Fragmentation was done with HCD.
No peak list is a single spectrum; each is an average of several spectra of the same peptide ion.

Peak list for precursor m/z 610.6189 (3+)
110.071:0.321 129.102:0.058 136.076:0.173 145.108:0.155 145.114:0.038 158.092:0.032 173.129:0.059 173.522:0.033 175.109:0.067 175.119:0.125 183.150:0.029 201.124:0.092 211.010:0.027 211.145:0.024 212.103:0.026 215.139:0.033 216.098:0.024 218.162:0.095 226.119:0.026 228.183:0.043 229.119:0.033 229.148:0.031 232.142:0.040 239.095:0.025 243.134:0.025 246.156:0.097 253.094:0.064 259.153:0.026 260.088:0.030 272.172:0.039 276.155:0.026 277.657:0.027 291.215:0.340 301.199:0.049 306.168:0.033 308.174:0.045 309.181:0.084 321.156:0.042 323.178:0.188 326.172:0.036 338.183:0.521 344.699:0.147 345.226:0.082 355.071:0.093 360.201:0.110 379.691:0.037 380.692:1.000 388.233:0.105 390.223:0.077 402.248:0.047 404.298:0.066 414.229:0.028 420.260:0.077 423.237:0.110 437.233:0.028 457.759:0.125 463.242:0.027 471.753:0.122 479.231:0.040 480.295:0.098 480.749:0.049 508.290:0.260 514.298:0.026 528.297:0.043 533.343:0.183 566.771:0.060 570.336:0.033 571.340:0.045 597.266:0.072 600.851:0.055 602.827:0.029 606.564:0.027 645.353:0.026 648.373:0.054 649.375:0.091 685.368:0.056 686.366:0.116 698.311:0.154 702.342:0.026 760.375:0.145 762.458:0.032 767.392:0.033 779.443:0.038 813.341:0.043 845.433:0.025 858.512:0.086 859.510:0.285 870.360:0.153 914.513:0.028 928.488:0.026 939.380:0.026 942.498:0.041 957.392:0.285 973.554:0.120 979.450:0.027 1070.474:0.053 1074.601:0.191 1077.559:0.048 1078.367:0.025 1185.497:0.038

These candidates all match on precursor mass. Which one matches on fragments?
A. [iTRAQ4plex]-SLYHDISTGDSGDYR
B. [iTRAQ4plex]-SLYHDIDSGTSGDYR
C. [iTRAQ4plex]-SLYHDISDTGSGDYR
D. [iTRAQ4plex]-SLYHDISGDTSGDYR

D, i.e. [iTRAQ4plex]-SLYHDISGDTSGDYR.

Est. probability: 99%
Interpreted peaks:
Imm-H: 110.071
Imm-Y: 136.076
cleaved tag: 145.108
y(1)-NH3: 158.092
internal IS-CO: 173.129
y(1): 175.119
internal IS: 201.124
internal DI: 229.119
b(1): 232.142
internal HD: 253.094
internal SGD: 260.088
y(2)-NH3: 321.156
b(4)++: 323.178
y(2): 338.183
b(2): 345.226
b(5)++: 380.692
b(6)++: 437.233
a(3): 480.295
b(7)++: 480.749
b(3): 508.290
b(9)++: 566.771
y(5): 597.266
b(4): 645.353
y(6): 698.311
b(5): 760.375
y(7): 813.341
y(8): 870.360
y(9)-H2O: 939.380
y(9): 957.392
y(10): 1070.474
y(11): 1185.497